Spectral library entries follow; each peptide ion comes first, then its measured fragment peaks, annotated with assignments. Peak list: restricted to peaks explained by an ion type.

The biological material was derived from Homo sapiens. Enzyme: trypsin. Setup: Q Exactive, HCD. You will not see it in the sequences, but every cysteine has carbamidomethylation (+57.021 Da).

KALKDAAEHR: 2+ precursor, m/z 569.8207
110.071 8 immonium H
175.119 38 y1
200.139 7 b2
295.212 12 b3-H2O
312.177 48 y2
313.222 14 b3
413.710 9 y7 2+
424.192 11 y3-NH3
441.218 7 y3
441.316 6 b4
470.253 12 y8 2+
505.771 12 y9 2+
538.331 10 b5-H2O
561.306 14 precursor-NH3 2+
583.292 48 y5
698.321 100 y6
826.413 67 y7
939.496 62 y8
1010.538 39 y9
ID confidence: 99%

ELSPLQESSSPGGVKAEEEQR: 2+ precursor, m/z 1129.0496
175.119 7 y1
243.133 3 b2
303.177 15 y2
312.155 4 b3-H2O
339.202 18 int. PLQ
409.207 4 b4-H2O
426.233 5 int. SPLQ
432.219 9 y3
468.244 12 int. PLQE
522.291 5 b5-H2O
540.300 3 b5
555.276 9 int. PLQES
561.261 13 y4
600.302 3 y11 2+
650.348 3 b6-H2O
668.359 5 b6
690.303 11 y5
730.849 4 y14 2+
761.339 22 y6
779.392 7 b7-H2O
795.373 3 y15 2+
797.402 7 b7
850.394 3 y16-H2O 2+
850.888 8 y16-NH3 2+
859.400 14 y16 2+
884.434 4 b8
889.434 20 y7
915.943 4 y17 2+
955.464 7 y18-H2O 2+
955.960 9 y18-NH3 2+
964.468 100 y18 2+
988.504 4 y8
998.979 4 y19-H2O 2+
1007.984 39 y19 2+
1040.490 5 b10-H2O
1045.523 5 y9
1058.499 4 b10
1064.524 7 y20 2+
1102.542 10 y10
1120.042 63 precursor-H2O 2+
1182.573 3 y11-NH3
1199.598 85 y11
1286.630 26 y12
1373.664 25 y13
1460.694 42 y14
1571.730 4 y15-H2O
1589.737 29 y15
1700.772 3 y16-NH3
1717.796 10 y16
1830.887 4 y17
1927.931 4 y18
1954.932 3 b19
ID confidence: 99%